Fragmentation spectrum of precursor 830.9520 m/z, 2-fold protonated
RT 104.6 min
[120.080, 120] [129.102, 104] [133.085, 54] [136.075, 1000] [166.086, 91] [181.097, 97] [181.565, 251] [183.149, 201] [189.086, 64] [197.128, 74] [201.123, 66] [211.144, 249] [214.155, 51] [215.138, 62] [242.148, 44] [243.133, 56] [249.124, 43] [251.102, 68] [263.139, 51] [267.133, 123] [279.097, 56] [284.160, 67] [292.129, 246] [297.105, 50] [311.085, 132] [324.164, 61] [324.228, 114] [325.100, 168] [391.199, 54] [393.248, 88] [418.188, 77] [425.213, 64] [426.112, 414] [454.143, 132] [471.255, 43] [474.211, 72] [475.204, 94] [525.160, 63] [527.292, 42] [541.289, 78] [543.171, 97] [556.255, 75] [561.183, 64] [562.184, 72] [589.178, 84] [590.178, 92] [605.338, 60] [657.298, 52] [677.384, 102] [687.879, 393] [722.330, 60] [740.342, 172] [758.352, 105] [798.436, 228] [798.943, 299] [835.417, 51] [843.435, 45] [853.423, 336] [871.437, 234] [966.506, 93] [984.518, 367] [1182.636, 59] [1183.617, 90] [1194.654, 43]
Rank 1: SVHTMTTLIPILSTF (prob. 99%)
Calculated monoisotopic mass: 1659.8906 Da | Intensity explained: 28% | Bonds covered: 11 of 14 | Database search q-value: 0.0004 | Organism: Homo sapiens
Identified fragments: {"imm. F": 120.080, "y1": 166.086, "y2-H2O": 249.124, "y2": 267.133, "b3": 324.164, "int LIP": 324.228, "b4": 425.213, "b10(2+)": 541.289, "b5": 556.255, "b6": 657.298, "y6": 677.384, "b7-H2O": 740.342, "b7": 758.352, "a8": 843.435, "b8-H2O": 853.423, "b8": 871.437, "b9-H2O": 966.506, "b9": 984.518, "b11": 1194.654}

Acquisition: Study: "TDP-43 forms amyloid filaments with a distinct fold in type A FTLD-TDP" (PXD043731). The sample was prepared from Homo sapiens. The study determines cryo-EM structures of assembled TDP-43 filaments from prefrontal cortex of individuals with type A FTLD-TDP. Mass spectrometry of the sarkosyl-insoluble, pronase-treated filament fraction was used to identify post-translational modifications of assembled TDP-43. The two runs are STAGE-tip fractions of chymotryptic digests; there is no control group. Sarkosyl-insoluble, pronase-treated TDP-43 filaments dissolved in HFIP, reduced, alkylated, chymotrypsin-digested, STAGE-tip fractionated; nanoLC C18 (HSS T3) on Orbitrap Eclipse, DDA HCD MS2. Peptides were generated by digestion with chymotrypsin. MS/MS on Orbitrap Eclipse, fragmentation by HCD.